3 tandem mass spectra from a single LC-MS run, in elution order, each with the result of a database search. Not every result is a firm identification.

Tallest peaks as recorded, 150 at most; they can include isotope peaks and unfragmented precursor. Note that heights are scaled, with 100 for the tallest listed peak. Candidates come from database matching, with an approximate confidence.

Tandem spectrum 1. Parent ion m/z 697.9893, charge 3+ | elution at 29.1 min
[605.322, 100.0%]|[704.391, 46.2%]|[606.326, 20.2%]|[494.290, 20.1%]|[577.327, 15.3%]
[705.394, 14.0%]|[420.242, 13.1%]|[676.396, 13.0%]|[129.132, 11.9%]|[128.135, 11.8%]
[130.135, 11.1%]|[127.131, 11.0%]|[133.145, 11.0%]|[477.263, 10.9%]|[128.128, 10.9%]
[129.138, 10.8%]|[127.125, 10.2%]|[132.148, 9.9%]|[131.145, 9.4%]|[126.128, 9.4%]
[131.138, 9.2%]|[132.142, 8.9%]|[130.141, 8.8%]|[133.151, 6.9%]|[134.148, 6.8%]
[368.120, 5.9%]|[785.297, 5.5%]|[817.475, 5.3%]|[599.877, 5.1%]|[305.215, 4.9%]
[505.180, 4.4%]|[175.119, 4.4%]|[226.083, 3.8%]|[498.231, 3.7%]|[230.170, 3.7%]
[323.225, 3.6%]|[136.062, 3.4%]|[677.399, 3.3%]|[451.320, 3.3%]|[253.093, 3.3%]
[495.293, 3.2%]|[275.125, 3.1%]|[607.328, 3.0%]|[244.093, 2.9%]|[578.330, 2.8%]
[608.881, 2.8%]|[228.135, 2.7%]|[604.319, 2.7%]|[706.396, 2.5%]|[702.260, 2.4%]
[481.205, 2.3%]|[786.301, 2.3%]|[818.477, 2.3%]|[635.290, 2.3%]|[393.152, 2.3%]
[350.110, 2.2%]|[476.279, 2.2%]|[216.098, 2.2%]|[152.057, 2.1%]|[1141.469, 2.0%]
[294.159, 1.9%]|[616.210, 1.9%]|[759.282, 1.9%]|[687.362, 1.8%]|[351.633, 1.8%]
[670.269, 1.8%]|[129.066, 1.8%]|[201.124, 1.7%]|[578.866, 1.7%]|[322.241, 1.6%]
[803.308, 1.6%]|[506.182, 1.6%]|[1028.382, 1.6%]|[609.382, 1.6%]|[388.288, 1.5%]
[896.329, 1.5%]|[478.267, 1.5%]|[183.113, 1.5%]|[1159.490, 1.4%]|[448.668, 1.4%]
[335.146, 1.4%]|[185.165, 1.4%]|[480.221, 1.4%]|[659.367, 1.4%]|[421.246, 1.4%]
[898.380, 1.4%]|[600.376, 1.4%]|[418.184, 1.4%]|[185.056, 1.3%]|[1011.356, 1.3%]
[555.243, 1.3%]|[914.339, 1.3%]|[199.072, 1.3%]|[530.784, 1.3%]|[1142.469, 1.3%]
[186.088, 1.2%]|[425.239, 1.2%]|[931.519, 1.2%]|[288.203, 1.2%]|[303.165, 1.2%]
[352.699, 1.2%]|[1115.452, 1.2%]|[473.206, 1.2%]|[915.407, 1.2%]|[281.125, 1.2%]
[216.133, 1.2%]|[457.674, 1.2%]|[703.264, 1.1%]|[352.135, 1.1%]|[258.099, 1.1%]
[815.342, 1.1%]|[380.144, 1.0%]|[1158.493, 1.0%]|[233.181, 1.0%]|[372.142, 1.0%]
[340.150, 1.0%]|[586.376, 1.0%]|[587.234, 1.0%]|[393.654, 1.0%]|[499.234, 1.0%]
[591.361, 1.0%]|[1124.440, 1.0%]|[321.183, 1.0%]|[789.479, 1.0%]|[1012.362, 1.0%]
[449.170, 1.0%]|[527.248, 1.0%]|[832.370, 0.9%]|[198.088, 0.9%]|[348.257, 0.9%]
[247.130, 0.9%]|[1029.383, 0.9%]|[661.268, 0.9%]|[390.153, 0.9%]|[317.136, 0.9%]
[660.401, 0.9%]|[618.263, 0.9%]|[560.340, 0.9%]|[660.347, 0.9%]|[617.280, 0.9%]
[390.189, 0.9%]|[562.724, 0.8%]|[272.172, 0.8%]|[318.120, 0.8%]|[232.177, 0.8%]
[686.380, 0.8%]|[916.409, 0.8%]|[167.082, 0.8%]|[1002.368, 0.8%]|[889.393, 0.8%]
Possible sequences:
  (tmtpro)-DGQVINETS(ph)QHHDDL [0.20]
  (tmtpro)-DGQVINET(ph)SQHHDDL [0.15]
The doubt is over which residue is modified.
Marked peaks, assuming the first:
  126.128 reporter ion
  127.125 reporter ion
  127.131 reporter ion
  128.128 reporter ion
  128.135 reporter ion
  129.132 reporter ion
  129.138 reporter ion
  130.135 reporter ion
  130.141 reporter ion
  131.138 reporter ion
  131.145 reporter ion
  132.142 reporter ion
  132.148 reporter ion
  133.145 reporter ion
  133.151 reporter ion
  134.148 reporter ion
  186.088 int(GQ)
  216.098 int(NE-CO)
  226.083 int(NE-H2O)
  228.135 int(QV)
  244.093 int(NE)
  247.130 y2+
  253.093 int(HD)
  275.125 int(HH)
  305.215 whole tag
  368.120 int(HDD)
  390.153 int(HHD)
  420.242 b1+
  421.246 b1+ isotope
  477.263 b2+
  478.267 b2+ isotope
  481.205 y4-H2O+
  505.180 int(HHDD)
  506.182 int(HHDD) isotope
  577.327 a3+
  578.330 a3+ isotope
  605.322 b3+
  606.326 b3+ isotope
  607.328 b3+ 2nd isotope
  618.263 y5-H2O+
  676.396 a4+
  677.399 a4+ isotope
  686.380 b4-H2O+
  687.362 b4-NH3+
  704.391 b4+
  705.394 b4+ isotope
  706.396 b4+ 2nd isotope
  789.479 a5+
  817.475 b5+
  818.477 b5+ isotope
  931.519 b6+

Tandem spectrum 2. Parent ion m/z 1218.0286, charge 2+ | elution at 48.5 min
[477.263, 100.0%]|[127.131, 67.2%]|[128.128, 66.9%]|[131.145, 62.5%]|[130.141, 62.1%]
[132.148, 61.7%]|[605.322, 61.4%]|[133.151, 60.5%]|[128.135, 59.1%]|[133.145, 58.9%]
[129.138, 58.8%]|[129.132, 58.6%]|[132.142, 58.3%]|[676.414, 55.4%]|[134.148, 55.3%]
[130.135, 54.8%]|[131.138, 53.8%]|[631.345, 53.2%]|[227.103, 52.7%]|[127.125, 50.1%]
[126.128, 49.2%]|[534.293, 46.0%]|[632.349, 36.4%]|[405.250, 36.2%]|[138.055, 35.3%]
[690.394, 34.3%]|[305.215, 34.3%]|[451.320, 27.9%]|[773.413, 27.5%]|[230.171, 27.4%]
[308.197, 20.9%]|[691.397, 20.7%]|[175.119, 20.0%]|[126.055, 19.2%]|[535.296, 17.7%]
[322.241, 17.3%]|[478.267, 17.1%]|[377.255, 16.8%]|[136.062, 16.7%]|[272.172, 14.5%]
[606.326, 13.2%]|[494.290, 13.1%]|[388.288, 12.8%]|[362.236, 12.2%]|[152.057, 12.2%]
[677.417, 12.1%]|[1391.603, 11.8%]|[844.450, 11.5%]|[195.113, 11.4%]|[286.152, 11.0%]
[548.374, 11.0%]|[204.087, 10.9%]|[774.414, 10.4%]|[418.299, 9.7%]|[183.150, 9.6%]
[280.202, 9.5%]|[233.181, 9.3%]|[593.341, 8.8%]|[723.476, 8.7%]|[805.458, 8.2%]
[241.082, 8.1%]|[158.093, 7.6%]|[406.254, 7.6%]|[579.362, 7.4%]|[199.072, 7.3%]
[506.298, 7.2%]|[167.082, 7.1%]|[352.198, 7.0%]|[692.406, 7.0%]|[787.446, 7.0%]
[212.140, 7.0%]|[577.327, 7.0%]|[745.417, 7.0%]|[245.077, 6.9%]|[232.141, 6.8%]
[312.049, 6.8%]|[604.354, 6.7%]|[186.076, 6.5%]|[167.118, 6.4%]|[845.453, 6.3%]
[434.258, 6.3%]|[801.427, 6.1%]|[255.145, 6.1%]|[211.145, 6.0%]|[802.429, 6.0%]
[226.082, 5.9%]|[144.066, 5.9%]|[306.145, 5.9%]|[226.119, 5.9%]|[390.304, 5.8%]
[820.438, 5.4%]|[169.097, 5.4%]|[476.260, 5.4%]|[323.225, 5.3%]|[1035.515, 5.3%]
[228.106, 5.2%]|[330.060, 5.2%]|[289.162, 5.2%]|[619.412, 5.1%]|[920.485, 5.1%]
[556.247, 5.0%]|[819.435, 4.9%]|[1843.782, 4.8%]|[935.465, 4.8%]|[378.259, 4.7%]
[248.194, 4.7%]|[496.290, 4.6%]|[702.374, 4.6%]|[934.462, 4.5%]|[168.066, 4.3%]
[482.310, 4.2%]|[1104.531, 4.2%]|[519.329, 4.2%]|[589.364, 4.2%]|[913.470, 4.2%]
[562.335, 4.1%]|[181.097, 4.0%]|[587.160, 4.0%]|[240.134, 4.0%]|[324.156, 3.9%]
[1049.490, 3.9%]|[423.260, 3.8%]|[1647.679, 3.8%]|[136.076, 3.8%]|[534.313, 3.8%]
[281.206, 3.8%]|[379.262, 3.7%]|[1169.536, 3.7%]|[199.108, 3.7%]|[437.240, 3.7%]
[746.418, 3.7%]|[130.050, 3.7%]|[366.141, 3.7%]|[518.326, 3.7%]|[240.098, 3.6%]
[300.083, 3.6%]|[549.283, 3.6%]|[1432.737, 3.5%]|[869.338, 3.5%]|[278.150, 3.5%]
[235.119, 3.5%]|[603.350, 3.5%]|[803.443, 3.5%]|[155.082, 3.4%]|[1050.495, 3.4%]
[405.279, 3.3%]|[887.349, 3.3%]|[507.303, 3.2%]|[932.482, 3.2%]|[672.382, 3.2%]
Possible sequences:
  (tmtpro)-GDQPGAS(ph)GDN(deam)DDDEPPPLPR with an M+1 precursor [0.55]
  (tmtpro)-GDQPGAS(ph)GDNDDDEPPPLPR with an M+2 precursor [0.35]
The 1 Da shift has two readings: isotope or deamidation.
Marked peaks, assuming the first:
  126.128 reporter ion
  127.125 reporter ion
  127.131 reporter ion
  128.128 reporter ion
  128.135 reporter ion
  129.132 reporter ion
  129.138 reporter ion
  130.135 reporter ion
  130.141 reporter ion
  131.138 reporter ion
  131.145 reporter ion
  132.142 reporter ion
  132.148 reporter ion
  133.145 reporter ion
  133.151 reporter ion
  134.148 reporter ion
  158.093 y1-NH3+
  175.119 y1+
  226.119 int(PGA)
  255.145 y2-NH3+
  272.172 y2+
  305.215 whole tag
  306.145 int(EPP-H2O)
  308.197 int(PPL)
  324.156 int(EPP)
  362.236 b1+
  405.250 int(PPPL)
  406.254 int(PPPL) isotope
  477.263 b2+
  478.267 b2+ isotope
  482.310 y4+
  562.335 y5-NH3+
  577.327 a3+
  579.362 y5+
  605.322 b3+
  606.326 b3+ isotope
  676.414 y6+
  677.417 y6+ isotope
  702.374 b4+
  787.446 y7-H2O+
  805.458 y7+
  920.485 y8+
  1035.515 y9+

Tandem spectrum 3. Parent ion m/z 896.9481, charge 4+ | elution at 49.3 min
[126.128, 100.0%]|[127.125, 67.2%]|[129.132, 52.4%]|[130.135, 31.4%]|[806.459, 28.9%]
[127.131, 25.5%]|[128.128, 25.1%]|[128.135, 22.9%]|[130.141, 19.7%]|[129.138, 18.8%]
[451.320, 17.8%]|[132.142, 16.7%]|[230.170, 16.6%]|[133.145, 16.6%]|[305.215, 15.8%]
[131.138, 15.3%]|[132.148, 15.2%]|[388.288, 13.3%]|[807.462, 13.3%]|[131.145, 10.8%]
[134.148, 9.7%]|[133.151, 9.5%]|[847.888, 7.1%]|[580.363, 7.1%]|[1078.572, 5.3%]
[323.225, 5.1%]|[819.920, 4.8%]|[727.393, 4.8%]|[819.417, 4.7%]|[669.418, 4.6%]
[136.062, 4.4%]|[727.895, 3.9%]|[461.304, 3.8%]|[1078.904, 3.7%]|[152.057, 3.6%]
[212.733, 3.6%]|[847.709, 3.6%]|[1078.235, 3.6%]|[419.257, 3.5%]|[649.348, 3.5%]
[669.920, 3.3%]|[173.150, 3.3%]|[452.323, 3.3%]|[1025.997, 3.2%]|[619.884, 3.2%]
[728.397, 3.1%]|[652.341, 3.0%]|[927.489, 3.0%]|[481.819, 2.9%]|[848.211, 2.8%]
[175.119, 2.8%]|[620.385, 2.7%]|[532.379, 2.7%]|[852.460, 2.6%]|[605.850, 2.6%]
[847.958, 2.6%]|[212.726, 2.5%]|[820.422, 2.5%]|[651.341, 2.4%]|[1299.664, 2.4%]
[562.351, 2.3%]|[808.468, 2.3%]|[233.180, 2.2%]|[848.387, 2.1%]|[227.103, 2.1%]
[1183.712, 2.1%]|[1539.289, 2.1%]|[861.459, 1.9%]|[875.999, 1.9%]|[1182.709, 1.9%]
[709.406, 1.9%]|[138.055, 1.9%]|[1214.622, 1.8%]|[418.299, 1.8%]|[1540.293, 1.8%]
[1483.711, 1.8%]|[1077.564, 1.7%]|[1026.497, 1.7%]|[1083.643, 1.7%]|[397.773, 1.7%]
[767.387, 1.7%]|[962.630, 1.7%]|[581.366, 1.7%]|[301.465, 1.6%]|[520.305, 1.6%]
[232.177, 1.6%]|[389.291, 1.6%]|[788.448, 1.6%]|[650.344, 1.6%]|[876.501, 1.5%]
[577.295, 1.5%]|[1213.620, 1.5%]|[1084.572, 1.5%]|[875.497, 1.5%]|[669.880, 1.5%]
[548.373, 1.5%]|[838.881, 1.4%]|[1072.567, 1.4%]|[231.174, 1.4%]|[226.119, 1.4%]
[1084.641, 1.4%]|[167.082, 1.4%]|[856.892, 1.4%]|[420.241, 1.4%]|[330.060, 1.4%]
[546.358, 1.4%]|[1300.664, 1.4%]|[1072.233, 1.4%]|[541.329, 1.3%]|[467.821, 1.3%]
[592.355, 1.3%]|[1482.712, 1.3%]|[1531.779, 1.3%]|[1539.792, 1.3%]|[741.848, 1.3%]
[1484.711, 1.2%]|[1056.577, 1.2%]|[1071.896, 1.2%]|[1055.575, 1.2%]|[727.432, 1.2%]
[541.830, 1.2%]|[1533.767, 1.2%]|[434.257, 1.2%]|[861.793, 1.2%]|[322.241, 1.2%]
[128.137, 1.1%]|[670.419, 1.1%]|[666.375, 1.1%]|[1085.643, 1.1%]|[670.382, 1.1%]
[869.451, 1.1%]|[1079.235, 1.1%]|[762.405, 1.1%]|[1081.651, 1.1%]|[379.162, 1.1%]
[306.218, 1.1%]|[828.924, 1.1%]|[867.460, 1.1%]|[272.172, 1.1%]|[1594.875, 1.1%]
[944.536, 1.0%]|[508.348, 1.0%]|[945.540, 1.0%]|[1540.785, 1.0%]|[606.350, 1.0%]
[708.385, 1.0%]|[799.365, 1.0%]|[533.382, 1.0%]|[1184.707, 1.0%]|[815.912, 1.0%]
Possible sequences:
  (tmtpro)-NTEK(tmtpro)EQDS(ph)DVS(ph)EDVK(tmtpro)PEEK(tmtpro) with an M+2 precursor [0.99]
Marked peaks:
  126.128 reporter ion
  127.125 reporter ion
  127.131 reporter ion
  128.128 reporter ion
  128.135 reporter ion
  128.137 reporter ion
  129.132 reporter ion
  129.138 reporter ion
  130.135 reporter ion
  130.141 reporter ion
  131.138 reporter ion
  131.145 reporter ion
  132.142 reporter ion
  132.148 reporter ion
  133.145 reporter ion
  133.151 reporter ion
  134.148 reporter ion
  305.215 whole tag
  306.218 whole tag isotope
  419.257 b1+
  451.320 y1+
  452.323 y1+ isotope
  520.305 b2+
  541.329 b4++
  541.830 b4++ isotope
  562.351 y2-H2O+
  580.363 y2+
  581.366 y2+ isotope
  605.850 b5++
  606.350 b5++ isotope
  619.884 y5++
  620.385 y5++ isotope
  649.348 b3+
  669.418 y6++
  669.880 b6++
  669.920 y6++ isotope
  670.382 b6++ isotope
  670.419 y6++ 2nd isotope
  709.406 y3+
  727.393 b7++
  727.895 b7++ isotope
  728.397 b7++ 2nd isotope
  788.448 y4-H2O+
  806.459 y4+
  807.462 y4+ isotope
  808.468 y4+ 2nd isotope
  819.417 b9-H3PO4++
  819.920 b9-H3PO4++ isotope
  820.422 b9-H3PO4++ 2nd isotope
  875.497 y10-H3PO4++
  875.999 y10-H3PO4++ isotope
  876.501 y10-H3PO4++ 2nd isotope
  1081.651 b4+
  1533.767 y18-H3PO4++

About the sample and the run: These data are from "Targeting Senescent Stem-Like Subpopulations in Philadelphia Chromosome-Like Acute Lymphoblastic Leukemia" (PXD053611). The sample originates from Mus musculus. The study looks for mechanisms of therapeutic escape in CRLF2-rearranged Ph-like acute lymphoblastic leukemia patient-derived xenografts treated in vivo with the JAK inhibitor ruxolitinib. Leukemia cells harvested at five treatment timepoints from two xenograft models were combined in one TMT16 phosphoproteomics pool. The pool was fractionated, and each run is one fraction. Recorded for this sample: run type: fraction series; material: leukemia cells from xenograft; health: CRLF2-rearranged Ph-like B-cell acute lymphoblastic leukemia; treatment: ruxolitinib in vivo; extract: TiO2 phosphopeptide enrichment; mixed channels: ruxolitinib 0, 3, 7, 28, 56 days in two xenograft models; fraction: 5. The proteins were cleaved with trypsin. Spectra were acquired by HCD fragmentation; the instrument was Q Exactive HF.